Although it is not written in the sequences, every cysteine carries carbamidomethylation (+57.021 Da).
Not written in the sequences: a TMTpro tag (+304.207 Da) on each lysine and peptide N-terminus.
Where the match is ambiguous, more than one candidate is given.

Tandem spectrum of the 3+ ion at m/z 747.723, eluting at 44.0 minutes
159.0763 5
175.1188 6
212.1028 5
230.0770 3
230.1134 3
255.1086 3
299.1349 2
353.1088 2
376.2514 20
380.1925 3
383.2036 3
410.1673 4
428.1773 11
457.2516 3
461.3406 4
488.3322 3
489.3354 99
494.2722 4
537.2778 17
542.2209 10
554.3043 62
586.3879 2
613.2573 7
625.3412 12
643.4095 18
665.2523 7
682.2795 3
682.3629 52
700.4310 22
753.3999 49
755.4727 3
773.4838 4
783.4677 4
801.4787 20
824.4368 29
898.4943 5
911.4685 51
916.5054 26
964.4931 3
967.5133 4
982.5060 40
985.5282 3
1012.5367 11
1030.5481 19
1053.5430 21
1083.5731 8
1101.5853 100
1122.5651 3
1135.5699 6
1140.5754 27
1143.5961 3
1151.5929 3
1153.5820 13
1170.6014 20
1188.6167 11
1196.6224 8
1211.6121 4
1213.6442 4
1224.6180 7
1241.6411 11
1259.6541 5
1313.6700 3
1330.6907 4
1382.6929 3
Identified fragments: internal-GT at 159.08; y1 at 175.12; internal-PGG at 212.10; internal-DN at 230.08; internal-ASA at 230.11; b1 at 376.25; internal-PGPQ at 380.19; y3-NH3 at 383.20; internal-PGGTD at 428.18; y4 at 457.25; a2 at 461.34; b2 at 489.34; y5-NH3 at 537.28; internal-PGGTDN at 542.22; y5 at 554.30; b3 at 586.39; y6 at 625.34; b4 at 643.41; y7 at 682.36; b5 at 700.43; y8 at 753.40; a6 at 773.48; b6-H2O at 783.47; b6 at 801.48; y9 at 824.44; b7-H2O at 898.49; y10 at 911.47; b7 at 916.51; y11-H2O at 964.49; y11 at 982.51; b8-H2O at 1012.54; b8 at 1030.55; y12 at 1053.54; b9-H2O at 1083.57; b9 at 1101.59; y13-H2O at 1122.57; y13 at 1140.58; b10-H2O at 1170.60; b10 at 1188.62; y14 at 1211.61; b11-H2O at 1241.64; b11 at 1259.65; b12-NH3 at 1313.67; b12 at 1330.69
Leading candidate: ALPGGTDNASAASAAGAPGPQR
Confidence: very high, 99%
Modifications: only the fixed ones
Share of listed intensity explained: 90%
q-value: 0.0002
Protein's organism: Rattus norvegicus
Measured neutral mass: 2240.147 Da

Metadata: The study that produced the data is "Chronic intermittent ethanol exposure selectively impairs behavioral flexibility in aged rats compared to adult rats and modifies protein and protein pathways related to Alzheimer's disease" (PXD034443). Species of origin: Rattus norvegicus. The sample: material: hippocampus; time: young adult (8 weeks old at start); tmt mix: ethanol gavage and water gavage rats; fraction: 21. The digesting enzyme was trypsin. The measurements were made on Q Exactive HF.